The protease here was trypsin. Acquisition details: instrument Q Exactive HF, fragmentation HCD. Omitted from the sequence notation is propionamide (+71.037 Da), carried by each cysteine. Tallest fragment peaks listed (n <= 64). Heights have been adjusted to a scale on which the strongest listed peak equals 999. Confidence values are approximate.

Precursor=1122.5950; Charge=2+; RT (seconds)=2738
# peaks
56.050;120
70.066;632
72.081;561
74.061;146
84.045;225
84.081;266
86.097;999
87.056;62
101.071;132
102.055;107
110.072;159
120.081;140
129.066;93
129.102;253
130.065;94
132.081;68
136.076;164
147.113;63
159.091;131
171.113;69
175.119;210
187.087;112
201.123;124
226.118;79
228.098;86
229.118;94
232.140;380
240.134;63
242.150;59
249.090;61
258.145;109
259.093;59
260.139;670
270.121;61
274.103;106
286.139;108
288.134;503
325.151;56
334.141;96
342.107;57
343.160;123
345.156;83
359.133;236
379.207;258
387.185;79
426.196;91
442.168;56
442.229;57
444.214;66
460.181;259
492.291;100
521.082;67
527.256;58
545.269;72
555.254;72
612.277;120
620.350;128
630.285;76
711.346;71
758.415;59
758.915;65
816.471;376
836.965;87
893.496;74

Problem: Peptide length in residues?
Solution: A total of 21 residues.

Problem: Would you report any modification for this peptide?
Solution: No.

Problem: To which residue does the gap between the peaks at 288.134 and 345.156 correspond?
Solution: The match is glycine (G): gap 57.022, residue mass 57.021.

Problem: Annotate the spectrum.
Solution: y1 at 175.119; y2 at 232.140; y3 at 379.207; y4 at 492.291; y5 at 620.350; y7 at 816.471; y14^2 at 758.415; b2 at 288.134; b3 at 345.156; b4 at 460.181; b6 at 630.285; b2-H2O at 270.121; b4-H2O at 442.168; b5-H2O at 555.254; b6-H2O at 612.277; b7-H2O at 711.346; a1 at 74.061; a2 at 260.139; int(LG) at 171.113; int(VT) at 201.123; int(DL) at 229.118; int(GVT-H2O) at 240.134; int(QL) at 242.150; int(GVT) at 258.145; int(TGD) at 274.103; int(GDL) at 286.139; int(GDLG) at 343.160; int(WGD) at 359.133; int(TGDL) at 387.185; imm(P) at 70.066; imm(V) at 72.081; imm(Q-NH3) at 84.045; imm(K-NH3) at 84.081; imm(L/I) at 86.097; imm(N) at 87.056; imm(Q) at 101.071; imm(F) at 120.081; imm(W) at 159.091; y14^2 isotope at 758.915

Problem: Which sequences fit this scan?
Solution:
1. TWGDLGVTGDLANKPVQLFGR - 99%

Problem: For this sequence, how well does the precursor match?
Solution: By calculation the m/z is 1122.5922, which means an error of +2.5 ppm.

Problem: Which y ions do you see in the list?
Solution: y1, y2, y3, y4, y5, y7 and y14.

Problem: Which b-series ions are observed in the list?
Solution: b2, b3, b4 and b6.